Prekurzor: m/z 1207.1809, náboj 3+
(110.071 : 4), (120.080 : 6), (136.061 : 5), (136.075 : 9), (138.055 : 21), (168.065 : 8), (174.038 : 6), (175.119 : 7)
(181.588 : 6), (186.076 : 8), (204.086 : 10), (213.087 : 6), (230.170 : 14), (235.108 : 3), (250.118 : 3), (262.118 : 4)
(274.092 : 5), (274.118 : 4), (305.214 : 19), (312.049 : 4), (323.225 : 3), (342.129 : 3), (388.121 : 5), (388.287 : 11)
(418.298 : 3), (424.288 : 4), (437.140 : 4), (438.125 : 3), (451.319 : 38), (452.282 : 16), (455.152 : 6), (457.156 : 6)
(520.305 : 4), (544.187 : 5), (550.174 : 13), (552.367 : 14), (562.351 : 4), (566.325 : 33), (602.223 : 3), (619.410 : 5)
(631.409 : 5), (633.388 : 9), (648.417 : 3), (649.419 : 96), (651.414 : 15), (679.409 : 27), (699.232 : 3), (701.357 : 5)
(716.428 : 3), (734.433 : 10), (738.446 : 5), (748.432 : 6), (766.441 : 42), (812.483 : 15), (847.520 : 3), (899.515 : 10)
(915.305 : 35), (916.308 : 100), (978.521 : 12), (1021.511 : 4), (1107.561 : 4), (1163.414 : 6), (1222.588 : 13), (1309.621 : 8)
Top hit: [TMTpro]-FNISPDEDSSSYSSNS[Phospho]DFNY[Phospho]SYPTK[TMTpro]
P(correct): 0.05
Not ruled out: [TMTpro]-FNISPDEDSSS[Phospho]YSSNS[Phospho]DFNYSYPTK[TMTpro] (0.05); [TMTpro]-FNISPDEDSSS[Phospho]YSSNSDFNY[Phospho]SYPTK[TMTpro] (0.05); [TMTpro]-FNISPDEDSS[Phospho]SYSSNS[Phospho]DFNYSYPTK[TMTpro] (0.05)
Matched peaks for the leading candidate: 120.080 imm. F, 136.075 imm. Y, 213.087 int PD, 262.118 int FN, 305.214 intact tag, 342.129 int PDE, 424.288 a1, 451.319 y1, 452.282 b1, 457.156 int PDED, 544.187 int PDEDS, 552.367 y2, 566.325 b2, 631.409 y3-H2O, 649.419 y3, 651.414 a3, 679.409 b3, 738.446 a4, 748.432 b4-H2O, 766.441 b4, 812.483 y4, 899.515 y5, 978.521 b6, 1107.561 b7, 1222.588 b8, 1309.621 b9

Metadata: Organism of origin: Mus musculus. Conditions of this sample: material: chondrocytes; extract: phosphopeptide enriched (Fe-NTA); fraction: 07. Proteolytic enzyme: trypsin. The spectra were recorded on Orbitrap Fusion Lumos.